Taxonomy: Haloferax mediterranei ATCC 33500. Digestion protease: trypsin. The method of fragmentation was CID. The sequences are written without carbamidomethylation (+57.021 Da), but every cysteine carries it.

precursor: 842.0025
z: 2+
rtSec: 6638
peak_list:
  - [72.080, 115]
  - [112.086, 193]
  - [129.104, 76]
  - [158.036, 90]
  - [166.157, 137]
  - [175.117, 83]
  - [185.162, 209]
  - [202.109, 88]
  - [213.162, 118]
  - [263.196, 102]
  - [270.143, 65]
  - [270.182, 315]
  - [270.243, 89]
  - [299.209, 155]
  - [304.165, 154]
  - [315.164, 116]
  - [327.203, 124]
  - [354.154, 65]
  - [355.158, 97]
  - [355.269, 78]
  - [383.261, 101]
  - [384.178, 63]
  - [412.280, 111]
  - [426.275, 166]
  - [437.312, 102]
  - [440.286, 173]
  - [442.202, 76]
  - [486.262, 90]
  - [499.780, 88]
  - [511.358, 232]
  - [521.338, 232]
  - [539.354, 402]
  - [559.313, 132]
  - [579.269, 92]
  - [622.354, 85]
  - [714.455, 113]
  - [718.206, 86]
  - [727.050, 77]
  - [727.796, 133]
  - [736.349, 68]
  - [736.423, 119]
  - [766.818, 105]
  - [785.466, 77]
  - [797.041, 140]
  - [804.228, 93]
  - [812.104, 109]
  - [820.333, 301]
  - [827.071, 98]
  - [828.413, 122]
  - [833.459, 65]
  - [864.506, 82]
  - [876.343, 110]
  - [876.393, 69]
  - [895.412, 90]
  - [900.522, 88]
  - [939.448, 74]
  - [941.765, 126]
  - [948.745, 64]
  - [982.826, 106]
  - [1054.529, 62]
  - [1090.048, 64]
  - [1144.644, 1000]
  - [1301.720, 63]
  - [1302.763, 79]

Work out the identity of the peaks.
72.080 (imm V) | 112.086 (imm R-NH3) | 175.117 (y(1)) | 185.162 (a(2)) | 213.162 (b(2)) | 270.182 (b(3)) | 327.203 (internal-VGLG) | 355.269 (a(4)) | 383.261 (b(4)) | 440.286 (b(5)) | 511.358 (a(6)) | 521.338 (b(6)-H2O) | 539.354 (b(6)) | 622.354 (y(12)++) | 785.466 (y(16)++) | 900.522 (y(9)) | 1144.644 (y(11))

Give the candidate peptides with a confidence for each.
- IVGLGVPFAGLNLIGSR, probability 0.99